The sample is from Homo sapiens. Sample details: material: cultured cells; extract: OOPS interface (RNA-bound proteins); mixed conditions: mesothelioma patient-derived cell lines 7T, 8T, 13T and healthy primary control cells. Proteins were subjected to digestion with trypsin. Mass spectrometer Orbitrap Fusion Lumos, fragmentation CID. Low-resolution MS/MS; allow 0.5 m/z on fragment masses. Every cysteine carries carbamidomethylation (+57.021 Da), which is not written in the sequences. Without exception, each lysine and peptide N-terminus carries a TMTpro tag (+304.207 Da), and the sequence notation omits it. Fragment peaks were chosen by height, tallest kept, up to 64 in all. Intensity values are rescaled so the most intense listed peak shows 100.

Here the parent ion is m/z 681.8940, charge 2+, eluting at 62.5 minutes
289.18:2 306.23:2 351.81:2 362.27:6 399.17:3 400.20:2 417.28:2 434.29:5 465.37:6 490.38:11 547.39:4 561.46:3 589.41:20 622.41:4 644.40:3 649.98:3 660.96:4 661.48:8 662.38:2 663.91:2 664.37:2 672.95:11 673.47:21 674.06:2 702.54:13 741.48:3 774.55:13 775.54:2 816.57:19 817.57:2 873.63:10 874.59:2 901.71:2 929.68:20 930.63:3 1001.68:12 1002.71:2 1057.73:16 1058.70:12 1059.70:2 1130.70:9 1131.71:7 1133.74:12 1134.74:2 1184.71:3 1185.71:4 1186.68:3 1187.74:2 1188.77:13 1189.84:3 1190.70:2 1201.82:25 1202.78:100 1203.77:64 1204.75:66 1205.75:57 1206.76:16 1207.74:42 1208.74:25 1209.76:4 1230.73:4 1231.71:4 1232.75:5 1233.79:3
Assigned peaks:
- 289.18: y(2)-NH3
- 306.23: y(2)
- 362.27: b(1)
- 417.28: y(3)-NH3
- 434.29: y(3)
- 490.38: b(2)
- 547.39: y(4)
- 561.46: a(3)
- 589.41: b(3)
- 644.40: y(5)-NH3
- 661.48: y(5)
- 662.38: y(5) iso1
- 672.95: parent-H2O^2
- 702.54: b(4)
- 774.55: y(6)
- 775.54: y(6) iso1
- 816.57: b(5)
- 817.57: b(5) iso1
- 873.63: y(7)
- 874.59: y(7) iso1
- 929.68: b(6)
- 930.63: b(6) iso1
- 1001.68: y(8)
- 1002.71: y(8) iso1
- 1057.73: b(7)
- 1058.70: b(7) iso1
- 1188.77: b(8)
- 1189.84: b(8) iso1
Assignment: GQVLNIQMR 0.99
Molecular formula: C52[13C]7H104N16[15N]2O16S
Mass error: -2.9 ppm
Matched intensity: 30%
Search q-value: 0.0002
Organism: Homo sapiens
Precursor neutral mass: 1361.773 Da
Residues the ladder does not order: none